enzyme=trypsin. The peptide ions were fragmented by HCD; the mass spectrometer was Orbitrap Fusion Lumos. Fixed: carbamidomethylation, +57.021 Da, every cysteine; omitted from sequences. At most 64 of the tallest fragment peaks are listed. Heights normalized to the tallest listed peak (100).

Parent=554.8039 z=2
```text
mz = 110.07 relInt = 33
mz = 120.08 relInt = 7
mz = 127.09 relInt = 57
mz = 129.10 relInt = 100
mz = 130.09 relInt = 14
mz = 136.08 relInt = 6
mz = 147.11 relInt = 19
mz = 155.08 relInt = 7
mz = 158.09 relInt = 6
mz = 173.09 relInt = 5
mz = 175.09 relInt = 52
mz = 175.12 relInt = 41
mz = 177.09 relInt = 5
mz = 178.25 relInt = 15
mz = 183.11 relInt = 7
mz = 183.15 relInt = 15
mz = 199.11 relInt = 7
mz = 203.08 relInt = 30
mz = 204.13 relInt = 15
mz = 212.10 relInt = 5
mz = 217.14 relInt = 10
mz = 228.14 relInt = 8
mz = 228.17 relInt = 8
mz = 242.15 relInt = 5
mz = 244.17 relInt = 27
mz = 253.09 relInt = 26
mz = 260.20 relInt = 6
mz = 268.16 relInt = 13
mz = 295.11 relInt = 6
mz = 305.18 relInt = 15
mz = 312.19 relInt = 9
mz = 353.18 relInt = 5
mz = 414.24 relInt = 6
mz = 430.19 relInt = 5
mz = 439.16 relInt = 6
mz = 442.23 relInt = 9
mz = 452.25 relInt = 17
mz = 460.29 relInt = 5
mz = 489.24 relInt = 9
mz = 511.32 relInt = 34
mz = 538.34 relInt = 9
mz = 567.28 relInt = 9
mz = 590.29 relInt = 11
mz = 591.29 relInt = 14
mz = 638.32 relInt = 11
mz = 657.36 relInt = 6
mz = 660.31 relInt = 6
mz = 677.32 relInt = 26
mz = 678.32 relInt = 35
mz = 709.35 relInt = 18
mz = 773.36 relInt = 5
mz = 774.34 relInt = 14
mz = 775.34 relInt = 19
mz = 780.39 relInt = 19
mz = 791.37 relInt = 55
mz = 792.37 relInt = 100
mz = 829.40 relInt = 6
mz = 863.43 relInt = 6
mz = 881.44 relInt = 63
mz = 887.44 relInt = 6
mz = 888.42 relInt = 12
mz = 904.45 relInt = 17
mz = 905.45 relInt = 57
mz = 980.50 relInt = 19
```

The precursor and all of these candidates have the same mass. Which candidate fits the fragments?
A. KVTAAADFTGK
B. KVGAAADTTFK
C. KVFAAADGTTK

A, that is, KVTAAADFTGK. Per candidate, the matched b and y ions number 12 for A, 4 for B and 4 for C.

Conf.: 99%
Peak identities: y1 147.11 | y2 204.13 | y3 305.18 | y4 452.25 | y5 567.28 | y6 638.32 | y7 709.35 | y8 780.39 | y9 881.44 | y10 980.50 | b2 228.17 | b7 657.36 | y1-H2O 129.10 | y1-NH3 130.09 | y9-H2O 863.43 | b3-NH3 312.19 | immonium F 120.08